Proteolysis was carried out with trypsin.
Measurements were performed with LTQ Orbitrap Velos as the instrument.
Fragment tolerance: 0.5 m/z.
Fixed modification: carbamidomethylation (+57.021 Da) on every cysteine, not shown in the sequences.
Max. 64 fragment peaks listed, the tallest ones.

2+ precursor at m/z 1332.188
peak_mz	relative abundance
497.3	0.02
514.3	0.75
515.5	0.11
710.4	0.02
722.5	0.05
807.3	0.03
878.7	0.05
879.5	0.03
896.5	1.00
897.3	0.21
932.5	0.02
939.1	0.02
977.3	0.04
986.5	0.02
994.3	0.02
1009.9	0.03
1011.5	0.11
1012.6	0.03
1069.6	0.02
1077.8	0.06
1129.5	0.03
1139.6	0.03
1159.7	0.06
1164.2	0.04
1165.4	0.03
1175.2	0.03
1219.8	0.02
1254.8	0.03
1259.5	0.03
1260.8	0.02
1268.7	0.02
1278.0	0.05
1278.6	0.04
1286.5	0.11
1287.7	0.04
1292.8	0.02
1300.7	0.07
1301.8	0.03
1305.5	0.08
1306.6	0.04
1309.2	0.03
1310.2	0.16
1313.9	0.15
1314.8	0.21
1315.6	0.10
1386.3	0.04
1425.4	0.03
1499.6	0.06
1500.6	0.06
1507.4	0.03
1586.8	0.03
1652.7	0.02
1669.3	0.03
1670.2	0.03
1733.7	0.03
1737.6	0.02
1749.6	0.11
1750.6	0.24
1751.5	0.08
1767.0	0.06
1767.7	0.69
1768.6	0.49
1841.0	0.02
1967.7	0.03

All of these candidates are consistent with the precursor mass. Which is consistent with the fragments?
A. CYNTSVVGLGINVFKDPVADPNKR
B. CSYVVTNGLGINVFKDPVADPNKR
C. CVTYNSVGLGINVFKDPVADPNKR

Candidate B: CSYVVTNGLGINVFKDPVADPNKR. b and y ions that find a matching peak: 14 for A, 17 for B and 14 for C.

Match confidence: 99%
Assignments: y8 at 896.5 | y4 at 514.3 | b16 at 1767.7 | b16 13C at 1768.6 | b16-NH3 at 1750.6 | y8 13C at 897.3 | b16-H2O at 1749.6 | y11 at 1286.5 | y9 at 1011.5 | b16-NH3 13C at 1751.5 | y13 at 1499.6 | y13 13C at 1500.6 | b9-NH3 at 977.3 | y11 13C at 1287.7 | b12 at 1278.6 | y10 at 1139.6 | y9 13C at 1012.6 | b7-NH3 at 807.3 | b6 at 710.4 | y11-H2O at 1268.7 | y4-NH3 at 497.3